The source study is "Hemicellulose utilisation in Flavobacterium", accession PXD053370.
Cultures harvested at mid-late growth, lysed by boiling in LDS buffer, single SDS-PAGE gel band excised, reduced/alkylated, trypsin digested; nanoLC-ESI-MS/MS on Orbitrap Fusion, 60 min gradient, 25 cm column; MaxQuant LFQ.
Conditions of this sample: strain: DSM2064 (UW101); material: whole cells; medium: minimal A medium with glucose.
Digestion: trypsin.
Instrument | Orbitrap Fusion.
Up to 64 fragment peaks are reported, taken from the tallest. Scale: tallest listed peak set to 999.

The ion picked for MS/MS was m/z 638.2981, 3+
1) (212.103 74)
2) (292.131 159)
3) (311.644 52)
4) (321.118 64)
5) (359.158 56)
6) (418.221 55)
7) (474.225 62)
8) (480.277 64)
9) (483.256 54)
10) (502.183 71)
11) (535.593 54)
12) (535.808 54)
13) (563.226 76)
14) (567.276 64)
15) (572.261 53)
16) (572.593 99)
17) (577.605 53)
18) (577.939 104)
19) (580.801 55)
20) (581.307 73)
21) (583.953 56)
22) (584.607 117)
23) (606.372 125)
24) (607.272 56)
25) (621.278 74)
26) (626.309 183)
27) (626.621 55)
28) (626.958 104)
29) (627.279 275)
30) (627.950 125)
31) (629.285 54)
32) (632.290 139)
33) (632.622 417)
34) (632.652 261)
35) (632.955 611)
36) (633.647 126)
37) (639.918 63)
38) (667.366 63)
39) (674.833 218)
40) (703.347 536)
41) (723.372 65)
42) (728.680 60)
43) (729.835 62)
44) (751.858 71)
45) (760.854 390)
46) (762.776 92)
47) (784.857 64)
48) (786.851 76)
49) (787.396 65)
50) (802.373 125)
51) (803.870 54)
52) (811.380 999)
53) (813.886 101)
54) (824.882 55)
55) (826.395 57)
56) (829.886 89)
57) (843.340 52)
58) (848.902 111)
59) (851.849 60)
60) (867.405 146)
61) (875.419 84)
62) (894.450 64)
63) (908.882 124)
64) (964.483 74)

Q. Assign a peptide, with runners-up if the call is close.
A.
#1 YQTDGPTWENDKVGFR [99%]

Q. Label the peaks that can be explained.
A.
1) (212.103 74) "unassigned"
2) (292.131 159) "b2"
3) (311.644 52) "unassigned"
4) (321.118 64) "unassigned"
5) (359.158 56) "unassigned"
6) (418.221 55) "y7++"
7) (474.225 62) "y8-NH3++"
8) (480.277 64) "unassigned"
9) (483.256 54) "unassigned"
10) (502.183 71) "unassigned"
11) (535.593 54) "unassigned"
12) (535.808 54) "unassigned"
13) (563.226 76) "unassigned"
14) (567.276 64) "y9-NH3++"
15) (572.261 53) "unassigned"
16) (572.593 99) "unassigned"
17) (577.605 53) "unassigned"
18) (577.939 104) "unassigned"
19) (580.801 55) "unassigned"
20) (581.307 73) "unassigned"
21) (583.953 56) "unassigned"
22) (584.607 117) "unassigned"
23) (606.372 125) "y5"
24) (607.272 56) "unassigned"
25) (621.278 74) "unassigned"
26) (626.309 183) "y10++"
27) (626.621 55) "unassigned"
28) (626.958 104) "unassigned"
29) (627.279 275) "unassigned"
30) (627.950 125) "unassigned"
31) (629.285 54) "unassigned"
32) (632.290 139) "precursor-H2O+++"
33) (632.622 417) "precursor-NH3+++"
34) (632.652 261) "unassigned"
35) (632.955 611) "precursor-NH3+++ 13C"
36) (633.647 126) "unassigned"
37) (639.918 63) "unassigned"
38) (667.366 63) "unassigned"
39) (674.833 218) "y11++"
40) (703.347 536) "y12++"
41) (723.372 65) "unassigned"
42) (728.680 60) "unassigned"
43) (729.835 62) "unassigned"
44) (751.858 71) "y13-H2O++"
45) (760.854 390) "y13++"
46) (762.776 92) "unassigned"
47) (784.857 64) "unassigned"
48) (786.851 76) "unassigned"
49) (787.396 65) "unassigned"
50) (802.373 125) "y14-H2O++"
51) (803.870 54) "unassigned"
52) (811.380 999) "y14++"
53) (813.886 101) "unassigned"
54) (824.882 55) "unassigned"
55) (826.395 57) "unassigned"
56) (829.886 89) "unassigned"
57) (843.340 52) "unassigned"
58) (848.902 111) "unassigned"
59) (851.849 60) "unassigned"
60) (867.405 146) "unassigned"
61) (875.419 84) "y15++"
62) (894.450 64) "unassigned"
63) (908.882 124) "unassigned"
64) (964.483 74) "y8"

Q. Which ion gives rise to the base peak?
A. The signal at m/z 811.380 corresponds to y14++, namely the last 14 residues (TDGPTWENDKVGFR), charge 2+.

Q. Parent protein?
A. DUF4861 domain-containing protein (NU08_3416, A0A444VVB7, Flavobacterium anhuiense), residues 14 to 29.

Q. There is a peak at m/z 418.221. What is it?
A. Ion y7++ is the peak at m/z 418.221: the last 7 residues (NDKVGFR), charge 2+.

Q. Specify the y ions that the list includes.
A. y5, y7, y8, y10, y11, y12, y13, y14 and y15.